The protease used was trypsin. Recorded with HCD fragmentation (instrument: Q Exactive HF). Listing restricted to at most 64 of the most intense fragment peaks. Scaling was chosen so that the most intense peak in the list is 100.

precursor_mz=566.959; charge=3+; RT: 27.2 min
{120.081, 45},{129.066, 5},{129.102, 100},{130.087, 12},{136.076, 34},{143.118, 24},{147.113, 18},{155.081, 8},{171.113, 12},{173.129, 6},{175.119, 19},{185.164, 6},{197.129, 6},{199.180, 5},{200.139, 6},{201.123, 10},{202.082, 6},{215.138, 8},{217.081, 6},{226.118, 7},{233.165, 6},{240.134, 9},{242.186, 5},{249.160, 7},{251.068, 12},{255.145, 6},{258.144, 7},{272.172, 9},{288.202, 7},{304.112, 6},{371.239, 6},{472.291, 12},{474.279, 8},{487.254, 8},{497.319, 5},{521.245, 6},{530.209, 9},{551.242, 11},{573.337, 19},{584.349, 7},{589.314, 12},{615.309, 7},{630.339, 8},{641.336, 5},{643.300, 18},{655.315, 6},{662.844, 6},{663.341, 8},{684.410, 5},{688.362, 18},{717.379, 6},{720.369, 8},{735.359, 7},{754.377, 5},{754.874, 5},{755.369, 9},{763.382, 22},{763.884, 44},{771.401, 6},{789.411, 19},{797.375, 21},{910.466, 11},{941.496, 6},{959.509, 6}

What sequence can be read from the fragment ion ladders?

The neutral mass calculated from the precursor m/z 566.959 and charge 3+ is 1697.855 Da.

y-ion ladder, read starting at the C-terminus, from H2O plus a proton (19.018):
y1 175.119: +156.101 = R
y2 272.172: +97.053 = P
y3 371.239: +99.067 = V
y4 472.291: +101.052 = T
y5 573.337: +101.046 = T
y6 688.362: +115.025 = D
y7 789.411: +101.049 = T
y9 959.509: +170.098 = maybe A + V, or G + L/I; order not shown
Delta mass, final y ion to intact peptide (MH+): 739.35 = an open gap

Series: b; read from: N-terminus; start: a proton (1.007):
b? 643.300: +642.293 = an open gap
b? 797.375: +154.075 = maybe G + P; order not shown
b? 910.466: +113.091 = L/I

Given the precursor mass, the b ion at 643.300 and the y ion at 959.509 break bonds that are 97.06 apart: P
Given the precursor mass, the b ion at 797.375 and the y ion at 959.509 break bonds that are 57.01 apart: G

The steps fix [642.293]PGLTDTTVPR, where a mass stands for residues that they leave open. I and L are not distinguished.

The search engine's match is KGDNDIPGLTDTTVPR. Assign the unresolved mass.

KGDNDI accounts for the 642.293 gap (calc. 642.297).
Total: 1697.858 Da calculated, 1697.855 Da from the precursor.

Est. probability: 0.99
Ion assignments:
y1 175.119
y2-NH3 255.145
y2 272.172
y3 371.239
y4 472.291
y5 573.337
a6 615.309
b6 643.300
y6 688.362
b15-NH3^2 754.377
b15-NH3^2+i 754.874
b15-NH3^2+2i 755.369
y7-H2O 771.401
y7 789.411
b8 797.375
b9 910.466
y9-H2O 941.496
y9 959.509